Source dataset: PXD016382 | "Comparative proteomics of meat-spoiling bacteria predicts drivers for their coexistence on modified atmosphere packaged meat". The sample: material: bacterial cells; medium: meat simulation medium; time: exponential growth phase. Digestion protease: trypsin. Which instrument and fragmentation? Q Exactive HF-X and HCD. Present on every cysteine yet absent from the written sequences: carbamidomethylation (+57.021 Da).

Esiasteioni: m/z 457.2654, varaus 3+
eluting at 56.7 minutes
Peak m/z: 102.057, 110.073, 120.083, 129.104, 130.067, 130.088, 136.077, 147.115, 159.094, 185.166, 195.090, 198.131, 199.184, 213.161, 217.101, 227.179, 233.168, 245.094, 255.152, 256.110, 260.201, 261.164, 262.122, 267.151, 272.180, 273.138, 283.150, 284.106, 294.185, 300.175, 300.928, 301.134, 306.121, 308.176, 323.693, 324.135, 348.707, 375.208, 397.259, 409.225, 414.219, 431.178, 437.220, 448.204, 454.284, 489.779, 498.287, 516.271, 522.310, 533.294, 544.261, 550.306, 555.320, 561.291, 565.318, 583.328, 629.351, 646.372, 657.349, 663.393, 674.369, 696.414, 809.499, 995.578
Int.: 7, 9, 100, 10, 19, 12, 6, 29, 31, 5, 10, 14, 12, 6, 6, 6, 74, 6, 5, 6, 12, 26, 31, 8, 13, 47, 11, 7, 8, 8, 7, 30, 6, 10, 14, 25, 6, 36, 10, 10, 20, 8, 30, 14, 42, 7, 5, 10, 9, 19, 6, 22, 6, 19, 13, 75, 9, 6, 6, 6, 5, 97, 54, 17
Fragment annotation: Imm-E at 102.06; Imm-H at 110.07; Imm-F at 120.08; y1-H2O at 129.10; y1-NH3 at 130.09; y1 at 147.12; Imm-W at 159.09; internal GH at 195.09; internal LL-CO at 199.18; internal LL at 227.18; a2 at 233.17; y2 at 260.20; b2 at 261.16; internal FN at 262.12; internal WL-CO at 272.18; internal NW-CO at 273.14; internal WL at 300.18; internal NW at 301.13; internal EGH-H2O at 306.12; internal GHI at 308.18; internal EGH at 324.14; y6^2 at 348.71; b3 at 375.21; y3 at 397.26; internal NWL at 414.22; internal LEGH at 437.22; internal FNW at 448.20; y4 at 454.28; y8-NH3^2 at 489.78; a4 at 533.29; b4-NH3 at 544.26; y9^2 at 555.32; b4 at 561.29; y5-H2O at 565.32; y5 at 583.33; b5-NH3 at 657.35; b5 at 674.37; y6 at 696.41; y7 at 809.50; y8 at 995.58
Plausible peptides:
* LFNWLLEGHIK (very high)
Modified residues: none | Elemental formula: C67H100N16O15 | Precursor error: +13.8 ppm | Explained intensity: 82% | Backbone bonds with an ion: 9 of 10 | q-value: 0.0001 | Source protein: Quinone oxidoreductase (BTBSAS_160049, A0A1D2L2M9) | Measured neutral mass: 1368.774 Da | Order not shown by the fragments: L1-F2